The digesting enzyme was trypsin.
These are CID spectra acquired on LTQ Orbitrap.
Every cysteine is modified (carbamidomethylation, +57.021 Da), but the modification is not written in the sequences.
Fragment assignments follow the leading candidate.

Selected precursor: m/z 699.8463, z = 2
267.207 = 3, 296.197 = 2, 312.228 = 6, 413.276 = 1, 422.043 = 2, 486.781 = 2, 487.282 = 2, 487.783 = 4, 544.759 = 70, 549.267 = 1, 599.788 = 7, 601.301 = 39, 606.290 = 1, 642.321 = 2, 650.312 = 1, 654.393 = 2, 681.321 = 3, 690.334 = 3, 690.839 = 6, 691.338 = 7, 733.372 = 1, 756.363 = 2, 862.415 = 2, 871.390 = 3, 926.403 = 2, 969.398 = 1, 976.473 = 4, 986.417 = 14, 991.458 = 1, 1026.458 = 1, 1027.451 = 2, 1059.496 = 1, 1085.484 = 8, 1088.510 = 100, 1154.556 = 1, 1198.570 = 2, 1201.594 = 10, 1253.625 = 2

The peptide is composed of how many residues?
It contains 13 residues.

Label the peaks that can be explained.
642.321 (y6), 756.363 (y7 +N), 871.390 (y8 +D), 986.417 (y9 +D), 1085.484 (y10 +V), 1198.570 (y11 +I), 599.788 (y11++), 650.312 (y12++ +T), 413.276 (b4), 1059.496 (b10), 969.398 (y9-NH3), 296.197 (b3-H2O), 690.839 (parent-H2O++), 691.338 (parent-NH3++)

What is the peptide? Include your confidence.
#1 VTIVDDNSNTIAH, probability 99%

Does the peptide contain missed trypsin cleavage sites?
No missed sites.

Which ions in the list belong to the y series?
y6, y7, y8, y9, y10, y11 and y12.

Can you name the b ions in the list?
b4 and b10.

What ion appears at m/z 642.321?
Ion y6 is the peak at m/z 642.321: the last 6 residues (SNTIAH), charge 1+.